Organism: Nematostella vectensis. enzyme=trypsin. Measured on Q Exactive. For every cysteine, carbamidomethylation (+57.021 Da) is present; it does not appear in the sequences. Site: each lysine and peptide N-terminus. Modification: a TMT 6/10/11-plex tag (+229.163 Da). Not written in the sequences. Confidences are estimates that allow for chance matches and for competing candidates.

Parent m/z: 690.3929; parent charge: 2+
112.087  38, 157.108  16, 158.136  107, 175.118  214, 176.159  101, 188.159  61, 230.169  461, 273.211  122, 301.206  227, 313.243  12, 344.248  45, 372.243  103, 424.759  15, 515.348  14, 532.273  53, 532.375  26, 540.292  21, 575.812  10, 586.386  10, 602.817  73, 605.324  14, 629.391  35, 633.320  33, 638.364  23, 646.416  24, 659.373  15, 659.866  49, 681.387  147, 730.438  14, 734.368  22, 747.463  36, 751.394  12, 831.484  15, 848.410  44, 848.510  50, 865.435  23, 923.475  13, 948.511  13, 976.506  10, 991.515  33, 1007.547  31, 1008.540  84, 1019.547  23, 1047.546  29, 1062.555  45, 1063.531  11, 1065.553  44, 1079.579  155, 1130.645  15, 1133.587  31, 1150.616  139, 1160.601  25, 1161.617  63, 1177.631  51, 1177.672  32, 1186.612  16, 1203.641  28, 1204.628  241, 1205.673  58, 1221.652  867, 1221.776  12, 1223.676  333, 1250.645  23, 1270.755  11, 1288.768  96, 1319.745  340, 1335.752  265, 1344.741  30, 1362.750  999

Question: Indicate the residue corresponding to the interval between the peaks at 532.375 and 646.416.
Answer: The spacing of 114.041 matches asparagine (N), whose residue mass is 114.043.

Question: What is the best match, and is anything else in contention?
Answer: AACTTNKR (very strong, 99%)

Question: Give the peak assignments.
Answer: tag ion 230.169, b1 301.206, y1 175.118, y7 1079.579, parent-H2O++ 681.387, a1 273.211, b2 372.243, y6 1008.540, b7 1205.673, b3 532.273, y5 848.510, y7-NH3 1062.555, a2 344.248, b6 848.410, R-NH3 immonium 112.087, y4 747.463, y3-NH3 629.391, y6-NH3 991.515, b4 633.320, a7 1177.672, y2 532.375, y3 646.416, b5 734.368, y7++ 540.292, y1-H2O 157.108, y5++ 424.759, y5-NH3 831.484, y2-NH3 515.348, y4-NH3 730.438, a4 605.324

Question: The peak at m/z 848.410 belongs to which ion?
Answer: The peak at m/z 848.410 belongs to b6, i.e. the first 6 residues (AACTTN), charge 1+.

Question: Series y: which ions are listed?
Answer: y1, y2, y3, y4, y5, y6 and y7.

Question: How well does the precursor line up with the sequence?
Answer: Computed m/z 690.3951, giving -3.2 ppm error.